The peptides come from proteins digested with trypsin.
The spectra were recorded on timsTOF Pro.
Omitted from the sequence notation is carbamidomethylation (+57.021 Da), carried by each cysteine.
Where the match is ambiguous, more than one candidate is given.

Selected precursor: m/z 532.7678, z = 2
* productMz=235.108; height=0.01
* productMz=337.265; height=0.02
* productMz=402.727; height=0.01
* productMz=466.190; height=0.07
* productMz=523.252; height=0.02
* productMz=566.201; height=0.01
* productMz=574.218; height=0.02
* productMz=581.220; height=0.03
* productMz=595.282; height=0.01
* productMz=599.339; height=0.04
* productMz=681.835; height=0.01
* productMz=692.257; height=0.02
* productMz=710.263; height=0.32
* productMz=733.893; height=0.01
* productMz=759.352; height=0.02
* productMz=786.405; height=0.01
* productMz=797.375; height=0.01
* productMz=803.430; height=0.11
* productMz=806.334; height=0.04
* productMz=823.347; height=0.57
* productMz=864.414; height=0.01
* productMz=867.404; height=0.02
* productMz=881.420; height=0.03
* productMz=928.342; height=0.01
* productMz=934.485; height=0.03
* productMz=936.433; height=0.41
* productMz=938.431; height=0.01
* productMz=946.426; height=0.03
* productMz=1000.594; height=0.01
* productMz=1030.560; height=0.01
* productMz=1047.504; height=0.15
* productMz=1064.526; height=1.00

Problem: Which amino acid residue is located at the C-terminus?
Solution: R (arginine).

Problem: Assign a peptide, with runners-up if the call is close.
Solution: KLLEDCMR - 99%

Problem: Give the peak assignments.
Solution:
y3+ 466.190
y4+ 581.220
y5+ 710.263
y6+ 823.347
y7+ 936.433
b5+ 599.339
y5-H2O+ 692.257
b3-H2O+ 337.265
precursor+ 1064.526